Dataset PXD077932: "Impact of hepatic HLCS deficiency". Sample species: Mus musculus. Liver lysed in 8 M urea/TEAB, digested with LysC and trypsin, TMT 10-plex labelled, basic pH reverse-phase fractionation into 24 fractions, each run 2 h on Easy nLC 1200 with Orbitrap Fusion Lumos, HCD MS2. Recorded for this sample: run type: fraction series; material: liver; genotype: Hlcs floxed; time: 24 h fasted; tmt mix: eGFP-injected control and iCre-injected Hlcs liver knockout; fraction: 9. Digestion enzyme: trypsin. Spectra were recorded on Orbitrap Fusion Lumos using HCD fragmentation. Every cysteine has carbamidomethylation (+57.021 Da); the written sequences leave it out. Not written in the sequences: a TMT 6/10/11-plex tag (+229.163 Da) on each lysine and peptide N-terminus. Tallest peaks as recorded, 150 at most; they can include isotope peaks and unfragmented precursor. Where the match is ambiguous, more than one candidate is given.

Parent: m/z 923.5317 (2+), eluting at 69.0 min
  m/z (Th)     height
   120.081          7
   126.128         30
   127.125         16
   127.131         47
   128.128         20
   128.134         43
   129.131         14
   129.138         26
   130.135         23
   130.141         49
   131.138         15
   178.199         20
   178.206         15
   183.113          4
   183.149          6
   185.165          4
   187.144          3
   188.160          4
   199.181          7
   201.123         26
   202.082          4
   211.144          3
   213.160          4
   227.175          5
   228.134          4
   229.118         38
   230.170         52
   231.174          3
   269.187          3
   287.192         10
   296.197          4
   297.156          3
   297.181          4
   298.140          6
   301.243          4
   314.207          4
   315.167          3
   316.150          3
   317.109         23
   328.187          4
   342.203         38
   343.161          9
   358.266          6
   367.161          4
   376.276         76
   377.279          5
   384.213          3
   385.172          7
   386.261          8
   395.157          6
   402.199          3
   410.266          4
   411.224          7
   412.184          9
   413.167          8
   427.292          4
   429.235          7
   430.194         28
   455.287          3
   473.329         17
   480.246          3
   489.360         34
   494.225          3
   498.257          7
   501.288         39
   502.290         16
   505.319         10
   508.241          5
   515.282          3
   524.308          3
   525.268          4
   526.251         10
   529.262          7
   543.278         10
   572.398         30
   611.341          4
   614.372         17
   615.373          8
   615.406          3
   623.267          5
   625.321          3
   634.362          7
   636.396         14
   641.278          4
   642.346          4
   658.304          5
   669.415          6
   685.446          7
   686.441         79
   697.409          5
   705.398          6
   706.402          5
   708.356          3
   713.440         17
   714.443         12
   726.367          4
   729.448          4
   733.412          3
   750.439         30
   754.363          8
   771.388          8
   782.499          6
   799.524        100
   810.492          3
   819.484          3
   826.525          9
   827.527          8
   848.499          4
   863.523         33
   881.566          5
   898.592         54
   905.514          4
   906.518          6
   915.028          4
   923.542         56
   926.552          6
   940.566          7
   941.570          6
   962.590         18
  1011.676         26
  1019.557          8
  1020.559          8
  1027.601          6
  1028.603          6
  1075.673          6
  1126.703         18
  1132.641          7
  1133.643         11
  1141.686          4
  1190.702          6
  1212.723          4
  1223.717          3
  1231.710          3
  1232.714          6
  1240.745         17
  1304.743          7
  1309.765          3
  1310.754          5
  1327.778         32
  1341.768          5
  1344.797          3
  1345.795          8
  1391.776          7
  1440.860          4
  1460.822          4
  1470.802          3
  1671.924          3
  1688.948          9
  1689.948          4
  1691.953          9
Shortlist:
1) GVDLVLN[+0.9840]SLAEEK, 55%
2) GVDLVLNSLAEEK picked at isotope +1, 5%
Deamidation and a 13C precursor both add about 1 Da.
Identified fragments (top candidate):
y_1: 376.276
y_2: 505.319
y_3: 634.362
y_4: 705.398
y_6: 905.514
b_1: 287.192
b_2: 386.261
b_3: 501.288
b_4: 614.372
b_5: 713.440
b_6: 826.525
b_12: 1470.802
y_10-H2O: 1327.778
a_2: 358.266
a_5: 685.446
precursor-NH3(2+): 915.028
int. LN[+0.9840]S-H2O: 298.140
int. LN[+0.9840]S: 316.150
int. VDL: 328.187
int. LN[+0.9840]SL: 429.235
tag ion: 230.170
reporter ion: 126.128
reporter ion: 127.125
reporter ion: 127.131
reporter ion: 128.128
reporter ion: 128.134
reporter ion: 129.131
reporter ion: 129.138
reporter ion: 130.135
reporter ion: 130.141
reporter ion: 131.138
tag ion 13C: 231.174
y_1 13C: 377.279
b_3 13C: 502.290
b_4 13C: 615.373
y_4 13C: 706.402
b_5 13C: 714.443
b_6 13C: 827.527